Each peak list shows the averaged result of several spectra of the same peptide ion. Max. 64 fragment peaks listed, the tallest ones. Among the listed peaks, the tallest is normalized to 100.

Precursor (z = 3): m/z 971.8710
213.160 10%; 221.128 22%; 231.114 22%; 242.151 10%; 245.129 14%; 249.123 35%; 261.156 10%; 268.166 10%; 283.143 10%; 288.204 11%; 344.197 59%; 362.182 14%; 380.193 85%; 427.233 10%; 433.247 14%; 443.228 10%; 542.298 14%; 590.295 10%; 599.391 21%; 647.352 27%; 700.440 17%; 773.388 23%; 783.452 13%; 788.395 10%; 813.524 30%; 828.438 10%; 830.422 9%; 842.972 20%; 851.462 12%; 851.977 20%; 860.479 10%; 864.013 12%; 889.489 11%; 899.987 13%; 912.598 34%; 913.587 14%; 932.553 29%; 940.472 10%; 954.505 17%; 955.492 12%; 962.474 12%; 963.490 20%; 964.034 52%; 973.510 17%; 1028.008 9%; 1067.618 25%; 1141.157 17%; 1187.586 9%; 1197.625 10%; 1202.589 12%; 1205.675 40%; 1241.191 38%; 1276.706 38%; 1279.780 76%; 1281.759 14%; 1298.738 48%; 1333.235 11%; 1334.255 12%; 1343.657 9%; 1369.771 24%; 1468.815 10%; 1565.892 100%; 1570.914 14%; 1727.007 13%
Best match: FTIAAS(ac)FGNVHGVYKPGNVVLTPTILR - 0.99
PTMs: acetylation on S6
Intensity explained: 46%
Bonds covered: 15 of 26
Protein match: Fructose-bisphosphate aldolase class 2 (fbaA, P0AB71)
Location: 217-243
Stretches of unproven order: F1-T2, G8-V10, G12-V13, Y14-K15, P16-V19, P23-I25, L26-R27
Peak labels:
213.160 10% [internal-VL]; 221.128 22% [a2]; 231.114 22% [b2-H2O]; 242.151 10% [?]; 245.129 14% [?]; 249.123 35% [b2]; 261.156 10% [?]; 268.166 10% [?]; 283.143 10% [?]; 288.204 11% [y2]; 344.197 59% [b3-H2O]; 362.182 14% [?]; 380.193 85% [?]; 427.233 10% [?]; 433.247 14% [b4]; 443.228 10% [?]; 542.298 14% [?]; 590.295 10% [?]; 599.391 21% [y5]; 647.352 27% [?]; 700.440 17% [y6]; 773.388 23% [?]; 783.452 13% [?]; 788.395 10% [?]; 813.524 30% [y7]; 828.438 10% [?]; 830.422 9% [?]; 842.972 20% [?]; 851.462 12% [?]; 851.977 20% [?]; 860.479 10% [?]; 864.013 12% [y16²⁺]; 889.489 11% [?]; 899.987 13% [?]; 912.598 34% [y8]; 913.587 14% [y8 isotope]; 932.553 29% [y17²⁺]; 940.472 10% [?]; 954.505 17% [?]; 955.492 12% [?]; 962.474 12% [?]; 963.490 20% [?]; 964.034 52% [?]; 973.510 17% [?]; 1028.008 9% [?]; 1067.618 25% [y20²⁺]; 1141.157 17% [y21²⁺]; 1187.586 9% [b11]; 1197.625 10% [b23-H2O²⁺]; 1202.589 12% [?]; 1205.675 40% [y22²⁺]; 1241.191 38% [y23²⁺]; 1276.706 38% [y24²⁺]; 1279.780 76% [y12]; 1281.759 14% [?]; 1298.738 48% [?]; 1333.235 11% [y25²⁺]; 1334.255 12% [?]; 1343.657 9% [b13]; 1369.771 24% [?]; 1468.815 10% [?]; 1565.892 100% [?]; 1570.914 14% [y14]; 1727.007 13% [y16]

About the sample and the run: Species: Escherichia coli. Peptide fragmentation: HCD.